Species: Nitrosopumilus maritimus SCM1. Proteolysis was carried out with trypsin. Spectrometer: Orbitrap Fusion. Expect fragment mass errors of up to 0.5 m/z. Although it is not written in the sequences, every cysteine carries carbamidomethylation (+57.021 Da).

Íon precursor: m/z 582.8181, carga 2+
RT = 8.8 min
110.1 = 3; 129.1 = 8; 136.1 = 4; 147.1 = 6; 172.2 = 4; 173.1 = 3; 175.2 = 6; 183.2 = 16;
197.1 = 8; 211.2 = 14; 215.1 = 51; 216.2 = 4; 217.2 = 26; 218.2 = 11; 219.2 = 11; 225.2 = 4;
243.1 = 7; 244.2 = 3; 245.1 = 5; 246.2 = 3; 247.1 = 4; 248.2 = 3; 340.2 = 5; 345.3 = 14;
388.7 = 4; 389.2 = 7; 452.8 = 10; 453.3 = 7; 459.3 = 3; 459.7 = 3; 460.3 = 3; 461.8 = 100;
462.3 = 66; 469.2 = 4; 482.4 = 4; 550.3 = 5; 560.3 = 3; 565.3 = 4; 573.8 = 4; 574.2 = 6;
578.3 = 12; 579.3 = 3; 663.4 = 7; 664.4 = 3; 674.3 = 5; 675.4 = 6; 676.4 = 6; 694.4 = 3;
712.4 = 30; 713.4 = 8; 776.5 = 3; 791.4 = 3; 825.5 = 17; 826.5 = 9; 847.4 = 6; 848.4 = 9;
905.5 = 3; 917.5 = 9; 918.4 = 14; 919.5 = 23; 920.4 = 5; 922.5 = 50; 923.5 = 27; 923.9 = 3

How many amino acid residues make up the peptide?
Residues: 10.

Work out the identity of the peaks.
110.1: imm. H; 129.1: y1-H2O; 147.1: y1; 215.1: a2; 225.2: b2-H2O; 243.1: b2; 248.2: y2; 340.2: b3; 345.3: y3; 452.8: y8-H2O++; 453.3: b4; 461.8: y8++; 482.4: y4; 573.8: parent-H2O++; 694.4: y6-H2O; 712.4: y6; 713.4: y6 isotope; 825.5: y7; 826.5: y7 isotope; 905.5: y8-NH3; 917.5: b8; 922.5: y8; 923.5: y8 isotope

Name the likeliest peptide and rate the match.
EIPLETHPTK (99%)